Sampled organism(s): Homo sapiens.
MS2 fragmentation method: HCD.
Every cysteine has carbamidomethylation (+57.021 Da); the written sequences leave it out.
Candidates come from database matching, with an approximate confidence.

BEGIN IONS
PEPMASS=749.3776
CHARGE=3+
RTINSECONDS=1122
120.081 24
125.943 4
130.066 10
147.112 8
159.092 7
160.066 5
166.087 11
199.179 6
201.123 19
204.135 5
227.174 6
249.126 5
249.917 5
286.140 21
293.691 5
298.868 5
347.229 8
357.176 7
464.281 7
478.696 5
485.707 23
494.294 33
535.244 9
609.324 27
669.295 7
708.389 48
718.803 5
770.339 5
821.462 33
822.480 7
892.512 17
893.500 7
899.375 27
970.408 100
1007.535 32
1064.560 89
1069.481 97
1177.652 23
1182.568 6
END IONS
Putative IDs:
- DLESHSTEAVLGDALVDFSLK [99%]
PTMs: none | Molecular formula: C98H156N24O36 | Protein's organism: Homo sapiens | Precursor neutral mass: 2245.111 Da
Ion assignments: 970.408 b9, 1069.481 b10, 1064.560 y10, 708.389 y6, 494.294 y4, 821.462 y7, 1007.535 y9, 609.324 y5, 899.375 b8, 120.081 F immonium, 1177.652 y11, 485.707 b9 2+, 286.140 int(LGD), 201.123 a2, 892.512 y8, 535.244 b10 2+, 147.112 y1, 347.229 y3, 357.176 int(LGDA), 669.295 b6, 1182.568 b11, 770.339 b7